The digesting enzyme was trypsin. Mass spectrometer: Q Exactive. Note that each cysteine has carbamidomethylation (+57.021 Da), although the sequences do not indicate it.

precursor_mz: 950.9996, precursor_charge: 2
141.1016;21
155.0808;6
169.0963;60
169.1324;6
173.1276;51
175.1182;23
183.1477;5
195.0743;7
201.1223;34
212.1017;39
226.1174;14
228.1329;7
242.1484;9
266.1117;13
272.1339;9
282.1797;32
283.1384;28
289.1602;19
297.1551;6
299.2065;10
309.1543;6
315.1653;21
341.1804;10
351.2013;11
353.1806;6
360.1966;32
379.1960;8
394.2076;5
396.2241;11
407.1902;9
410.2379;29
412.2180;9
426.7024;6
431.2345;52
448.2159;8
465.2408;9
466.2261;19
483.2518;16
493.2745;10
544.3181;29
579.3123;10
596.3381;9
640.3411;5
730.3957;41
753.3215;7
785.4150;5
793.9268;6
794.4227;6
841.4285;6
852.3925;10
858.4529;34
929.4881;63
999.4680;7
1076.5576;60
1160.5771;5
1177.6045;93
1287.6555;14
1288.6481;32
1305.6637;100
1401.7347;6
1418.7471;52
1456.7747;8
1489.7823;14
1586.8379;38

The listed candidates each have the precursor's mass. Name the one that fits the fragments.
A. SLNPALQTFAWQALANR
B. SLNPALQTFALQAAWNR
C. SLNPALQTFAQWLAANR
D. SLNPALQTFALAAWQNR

Option C. Compare the matched b and y ions: 18 for A, 16 for B, 20 for C and 16 for D.

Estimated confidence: 99%
Fragment assignments: 175.12 y1; 289.16 y2; 360.20 y3; 431.23 y4; 544.32 y5; 730.40 y6; 858.45 y7; 929.49 y8; 1076.56 y9; 1177.60 y10; 1305.66 y11; 1418.75 y12; 1489.78 y13; 1586.84 y14; 793.93 y14^2; 201.12 b2; 315.17 b3; 412.22 b4; 483.25 b5; 596.34 b6; 272.13 y2-17; 841.43 y7-17; 1160.58 y10-17; 1287.66 y11-18; 1288.65 y11-17; 785.42 y14-17^2; 297.16 b3-18; 394.21 b4-18; 465.24 b5-18; 466.23 b5-17; 579.31 b6-17; 173.13 a2; 141.10 int. PA-28; 169.10 int. PA; 212.10 int. NP; 228.13 int. LN; 242.15 int. LQ; 282.18 int. PAL; 283.14 int. NPA; 396.22 int. LNPA; 410.24 int. PALQ; 448.22 int. QTFA; 794.42 y14^2 13C